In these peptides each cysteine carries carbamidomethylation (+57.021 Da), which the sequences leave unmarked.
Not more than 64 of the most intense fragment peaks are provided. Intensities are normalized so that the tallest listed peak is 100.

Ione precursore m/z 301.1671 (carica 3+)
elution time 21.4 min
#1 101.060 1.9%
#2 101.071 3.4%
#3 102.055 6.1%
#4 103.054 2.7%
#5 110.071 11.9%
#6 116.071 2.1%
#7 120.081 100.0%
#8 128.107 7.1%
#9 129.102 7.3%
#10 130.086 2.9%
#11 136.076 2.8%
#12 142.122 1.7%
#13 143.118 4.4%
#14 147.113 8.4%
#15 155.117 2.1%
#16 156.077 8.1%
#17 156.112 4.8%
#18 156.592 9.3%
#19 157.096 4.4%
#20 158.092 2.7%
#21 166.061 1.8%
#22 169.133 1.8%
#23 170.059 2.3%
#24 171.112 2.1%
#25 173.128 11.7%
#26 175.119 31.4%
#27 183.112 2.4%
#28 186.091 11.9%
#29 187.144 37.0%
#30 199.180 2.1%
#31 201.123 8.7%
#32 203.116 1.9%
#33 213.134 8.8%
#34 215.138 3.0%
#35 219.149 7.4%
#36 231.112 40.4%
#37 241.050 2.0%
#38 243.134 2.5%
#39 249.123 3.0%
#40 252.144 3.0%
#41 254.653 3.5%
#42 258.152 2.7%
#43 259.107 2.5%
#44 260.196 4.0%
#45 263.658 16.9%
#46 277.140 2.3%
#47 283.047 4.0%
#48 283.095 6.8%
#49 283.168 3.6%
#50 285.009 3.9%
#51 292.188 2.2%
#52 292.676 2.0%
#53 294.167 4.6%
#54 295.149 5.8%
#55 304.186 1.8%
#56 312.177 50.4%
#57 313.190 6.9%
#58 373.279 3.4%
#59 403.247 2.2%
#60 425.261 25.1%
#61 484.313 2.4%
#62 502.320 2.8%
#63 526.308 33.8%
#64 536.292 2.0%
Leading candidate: EFVTIHR
Confidence: near certain
Other candidates: none found
Mods: none; Molecular formula: C41H64N12O11; Explained intensity: 69%; Cleavages seen: 6 of 6; Precursor neutral mass: 900.479 Da
What each peak is:
ion	m/z
y1	175.12
y2	312.18
y2++	156.59
y3	425.26
y3++	213.13
y4	526.31
y4++	263.66
y5++	313.19
y6+++	258.15
y1-NH3	158.09
y2-H2O	294.17
y2-NH3	295.15
y4-H2O++	254.65
y5-H2O++	304.19
b2-H2O	259.11
a1	102.06
a2	249.12
internal VT-CO	173.13
internal VT-H2O	183.11
internal TI-CO	187.14
internal VT	201.12
internal TI	215.14
imm H	110.07
imm F	120.08
y2++ isotope	157.10

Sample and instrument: The digestion used trypsin. Instrument: Q Exactive HF (fragmentation by HCD).